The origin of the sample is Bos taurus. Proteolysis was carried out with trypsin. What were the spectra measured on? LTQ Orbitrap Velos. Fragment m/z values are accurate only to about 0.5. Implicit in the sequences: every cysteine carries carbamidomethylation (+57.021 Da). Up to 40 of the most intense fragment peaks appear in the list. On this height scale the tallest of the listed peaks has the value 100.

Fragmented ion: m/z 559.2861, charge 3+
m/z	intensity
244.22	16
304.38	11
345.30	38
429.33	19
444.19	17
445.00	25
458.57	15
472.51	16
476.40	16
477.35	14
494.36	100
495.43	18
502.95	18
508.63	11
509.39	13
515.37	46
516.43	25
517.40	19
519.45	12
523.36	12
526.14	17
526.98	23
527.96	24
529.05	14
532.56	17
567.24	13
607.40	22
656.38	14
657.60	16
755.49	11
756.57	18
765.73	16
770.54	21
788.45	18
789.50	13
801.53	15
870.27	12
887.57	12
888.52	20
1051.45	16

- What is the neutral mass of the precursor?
  1674.836 Da, the result of (m/z minus 1.00728) times 3.

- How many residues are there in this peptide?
  Residues: 14.

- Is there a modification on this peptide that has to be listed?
  No.

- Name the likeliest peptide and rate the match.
    EGNQDKFSYLPIHK	near certain, 99%

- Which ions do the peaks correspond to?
  304.38 -> y5 2+, 429.33 -> y7 2+ or b4, 476.40 -> y4-H2O, 494.36 -> y4, 495.43 -> y4 M+1, 502.95 -> y8 2+, 567.24 -> y9 2+, 607.40 -> y5, 756.57 -> b13-H2O 2+, 765.73 -> b13 2+ or y13-NH3 2+, 770.54 -> y6

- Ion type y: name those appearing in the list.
  y4, y5, y6, y8 and y9.